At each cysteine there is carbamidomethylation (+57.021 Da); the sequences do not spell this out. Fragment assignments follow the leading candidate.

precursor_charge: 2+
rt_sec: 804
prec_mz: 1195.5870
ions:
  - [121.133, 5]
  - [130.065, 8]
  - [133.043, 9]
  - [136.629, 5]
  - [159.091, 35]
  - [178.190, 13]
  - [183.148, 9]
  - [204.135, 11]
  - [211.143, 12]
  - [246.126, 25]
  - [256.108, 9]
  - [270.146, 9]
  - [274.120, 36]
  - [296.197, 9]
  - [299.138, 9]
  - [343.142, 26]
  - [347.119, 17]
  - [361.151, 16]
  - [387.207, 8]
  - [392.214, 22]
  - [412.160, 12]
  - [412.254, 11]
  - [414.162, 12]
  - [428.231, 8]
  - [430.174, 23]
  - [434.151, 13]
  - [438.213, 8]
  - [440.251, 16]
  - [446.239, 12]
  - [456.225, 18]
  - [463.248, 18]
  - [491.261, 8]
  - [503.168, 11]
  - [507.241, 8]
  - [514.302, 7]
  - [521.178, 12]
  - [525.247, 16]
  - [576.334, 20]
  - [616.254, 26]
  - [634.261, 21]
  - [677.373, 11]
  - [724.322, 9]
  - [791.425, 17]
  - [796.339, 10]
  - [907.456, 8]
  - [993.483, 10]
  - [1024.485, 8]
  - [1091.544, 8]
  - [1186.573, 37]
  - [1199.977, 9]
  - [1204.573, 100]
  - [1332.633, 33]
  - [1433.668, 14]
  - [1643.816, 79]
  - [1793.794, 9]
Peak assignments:
204.135 y2
392.214 y4
463.248 y5
576.334 y6
677.373 y7
791.425 y8
993.483 y10
1204.573 y12
1332.633 y14
1433.668 y15
1643.816 y17
634.261 b5
1186.573 b11
270.146 b3-H2O
456.225 b4-H2O
616.254 b5-H2O
183.148 int. IP-CO
211.143 int. IP
246.126 int. CI-CO
274.120 int. CI
361.151 int. SSW
414.162 int. PNSD
434.151 int. SWC
440.251 int. PLTGA
521.178 int. SSWC
133.043 immonium C(cam)
159.091 immonium W
Peptide matches:
* LSSWCIPLTGAPNSDNTLATSGK - 99%
Modifications: only the fixed ones
Bond coverage: 12 of 22
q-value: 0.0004
Residues the ladder does not order: L1-C5, P7-L8, G10-A11, P12-N13, S14-D15, T20-S21, G22-K23

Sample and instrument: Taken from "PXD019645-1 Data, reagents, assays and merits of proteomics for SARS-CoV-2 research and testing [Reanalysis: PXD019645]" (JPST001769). The protein sample was treated with trypsin for digestion. Instrument | Orbitrap Fusion Lumos.